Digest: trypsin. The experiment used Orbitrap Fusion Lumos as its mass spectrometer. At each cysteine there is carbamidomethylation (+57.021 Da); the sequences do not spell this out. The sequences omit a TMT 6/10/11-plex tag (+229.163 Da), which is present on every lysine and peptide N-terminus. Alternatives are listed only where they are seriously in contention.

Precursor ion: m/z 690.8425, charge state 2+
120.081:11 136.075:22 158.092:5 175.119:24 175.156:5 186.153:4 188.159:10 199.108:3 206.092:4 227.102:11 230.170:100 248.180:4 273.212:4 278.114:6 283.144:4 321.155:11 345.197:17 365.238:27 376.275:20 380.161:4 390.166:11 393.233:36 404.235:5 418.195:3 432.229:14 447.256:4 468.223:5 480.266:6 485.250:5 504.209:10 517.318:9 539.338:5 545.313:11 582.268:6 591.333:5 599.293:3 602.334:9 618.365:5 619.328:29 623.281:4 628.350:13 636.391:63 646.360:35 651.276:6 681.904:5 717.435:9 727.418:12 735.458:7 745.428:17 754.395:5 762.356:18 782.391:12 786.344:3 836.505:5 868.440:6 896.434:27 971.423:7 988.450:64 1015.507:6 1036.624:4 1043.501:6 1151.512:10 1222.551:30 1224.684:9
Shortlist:
1. YPEYNFYR	high
Molecular formula: C64[13C]4H90N13[15N]O17; Mass error: -0.6 ppm; Share of listed intensity explained: 54%; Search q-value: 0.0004; Residues the ladder does not order: P2-E3
Fragment annotation: [(230.170, "cleaved tag"), (988.450, "y7"), (393.233, "b1"), (619.328, "b3"), (365.238, "a1"), (896.434, "b5"), (175.119, "y1"), (136.075, "immonium Y"), (762.356, "y5"), (782.391, "b4"), (321.155, "y2-NH3"), (120.081, "immonium F"), (390.166, "int(PEY)"), (504.209, "int(PEYN)"), (971.423, "y7-NH3"), (651.276, "int(PEYNF)"), (1043.501, "b6"), (868.440, "a5"), (1015.507, "a6"), (582.268, "y4-NH3"), (158.092, "y1-NH3"), (754.395, "a4"), (485.250, "y3"), (468.223, "y3-NH3"), (591.333, "a3"), (599.293, "y4")]